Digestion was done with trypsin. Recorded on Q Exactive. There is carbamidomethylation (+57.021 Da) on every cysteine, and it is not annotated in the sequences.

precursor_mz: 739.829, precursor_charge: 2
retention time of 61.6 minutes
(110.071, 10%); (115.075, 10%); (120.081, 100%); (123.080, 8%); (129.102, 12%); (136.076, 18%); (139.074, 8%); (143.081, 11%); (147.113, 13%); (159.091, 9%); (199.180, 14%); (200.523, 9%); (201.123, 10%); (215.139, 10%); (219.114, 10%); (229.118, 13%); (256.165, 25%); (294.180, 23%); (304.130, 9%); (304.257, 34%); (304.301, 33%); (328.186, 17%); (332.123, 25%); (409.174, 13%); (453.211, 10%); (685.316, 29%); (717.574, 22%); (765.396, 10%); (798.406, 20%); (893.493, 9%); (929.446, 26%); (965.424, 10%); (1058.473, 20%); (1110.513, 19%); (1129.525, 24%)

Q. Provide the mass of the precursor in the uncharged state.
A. 1477.643 Da, i.e. (m/z − 1.00728) × 2.

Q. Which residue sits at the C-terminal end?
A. Lysine, written K.

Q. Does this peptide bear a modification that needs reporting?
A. No modifications to list.

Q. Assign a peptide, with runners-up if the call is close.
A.
1. DSFAEMLFEDFK (very strong)

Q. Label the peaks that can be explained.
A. immonium F at 120.08, y5 at 685.32, y7 at 929.45, b3-18 at 332.12, y9 at 1129.53, y2 at 294.18, y8 at 1058.47, y6 at 798.41, y1 at 147.11, y1-18 at 129.10, FA internal at 219.11

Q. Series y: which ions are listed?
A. y1, y2, y5, y6, y7, y8 and y9.